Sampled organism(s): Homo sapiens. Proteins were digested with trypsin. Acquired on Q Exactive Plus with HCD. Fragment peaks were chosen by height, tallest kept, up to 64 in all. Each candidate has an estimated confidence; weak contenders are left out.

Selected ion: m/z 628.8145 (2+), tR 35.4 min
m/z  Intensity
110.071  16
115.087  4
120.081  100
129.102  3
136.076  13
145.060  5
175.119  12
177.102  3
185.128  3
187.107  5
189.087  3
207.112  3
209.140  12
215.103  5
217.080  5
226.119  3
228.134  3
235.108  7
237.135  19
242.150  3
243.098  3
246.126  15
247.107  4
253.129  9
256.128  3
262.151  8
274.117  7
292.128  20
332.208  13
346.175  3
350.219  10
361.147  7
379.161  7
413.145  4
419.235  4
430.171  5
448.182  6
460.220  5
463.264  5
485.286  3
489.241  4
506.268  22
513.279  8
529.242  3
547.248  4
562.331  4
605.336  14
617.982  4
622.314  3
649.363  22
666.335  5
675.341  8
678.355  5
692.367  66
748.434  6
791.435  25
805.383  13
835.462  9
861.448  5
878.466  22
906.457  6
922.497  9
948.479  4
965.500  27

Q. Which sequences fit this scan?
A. SGFSSVSVSR(+0.98)SR (prob. 90%)

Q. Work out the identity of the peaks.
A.
ion	m/z
imm(F)	120.081
y6	692.367
y9	965.500
y7	791.435
y8	878.466
y4	506.268
b3	292.128
y5	605.336
y1	175.119
y2	262.151
y6-NH3	675.341
b4	379.161
b3-H2O	274.117
internal FS	235.108
b4-H2O	361.147
b5-H2O	448.182
internal SV	187.107
b2	145.060
y8-NH3	861.448
y9-NH3	948.479
y3	419.235
b6-H2O	547.248
y4-NH3	489.241
internal FS-CO	207.112

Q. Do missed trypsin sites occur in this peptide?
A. None were missed.

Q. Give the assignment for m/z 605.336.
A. The ion observed at m/z 605.336 is y5. It represents the last 5 residues (VSRSR), charge 1+.

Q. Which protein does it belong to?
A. Keratin, type II cytoskeletal 6A (KRT6A, P02538), residues 31 to 42.

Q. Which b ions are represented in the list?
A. b2, b3 and b4.